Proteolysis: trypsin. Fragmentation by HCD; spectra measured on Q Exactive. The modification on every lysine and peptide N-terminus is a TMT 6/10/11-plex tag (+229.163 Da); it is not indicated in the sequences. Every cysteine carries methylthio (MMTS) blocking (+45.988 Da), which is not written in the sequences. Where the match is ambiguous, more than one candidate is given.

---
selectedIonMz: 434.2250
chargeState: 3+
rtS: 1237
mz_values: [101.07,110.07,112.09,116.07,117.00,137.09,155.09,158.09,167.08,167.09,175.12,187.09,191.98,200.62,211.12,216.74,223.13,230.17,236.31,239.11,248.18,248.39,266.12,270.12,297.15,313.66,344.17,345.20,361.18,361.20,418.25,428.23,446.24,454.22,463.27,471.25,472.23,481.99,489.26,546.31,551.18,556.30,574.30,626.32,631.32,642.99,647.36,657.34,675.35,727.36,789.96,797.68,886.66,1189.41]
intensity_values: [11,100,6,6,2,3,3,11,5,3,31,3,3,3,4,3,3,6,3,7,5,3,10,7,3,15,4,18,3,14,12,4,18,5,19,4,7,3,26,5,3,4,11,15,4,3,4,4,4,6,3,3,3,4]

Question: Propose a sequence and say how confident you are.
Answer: DTQTHQWR (prob. 99%)

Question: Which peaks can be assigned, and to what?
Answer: 101.07 immonium Q | 110.07 immonium H | 112.09 immonium R-17 | 158.09 y1-17 | 175.12 y1 | 211.12 TH-28 internal | 230.17 tag ion | 239.11 TH internal | 266.12 HQ internal | 313.66 y4^2 | 344.17 y2-17 | 345.20 b1 | 361.20 y2 | 418.25 a2 | 428.23 b2-18 | 446.24 b2 | 471.25 y3-18 | 472.23 y3-17 | 489.26 y3 | 546.31 a3 | 556.30 b3-18 | 574.30 b3 | 626.32 y4 | 647.36 a4 | 657.34 b4-18 | 675.35 b4 | 727.36 y5

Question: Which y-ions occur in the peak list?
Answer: y1, y2, y3, y4 and y5.

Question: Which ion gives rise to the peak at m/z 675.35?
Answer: m/z: 675.35 | Ion: b4 | Description: the first 4 residues (DTQT), charge 1+

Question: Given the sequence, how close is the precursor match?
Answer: The calculated m/z is 434.2247, so the error is +0.7 ppm.

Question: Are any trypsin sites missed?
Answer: No missed cleavages.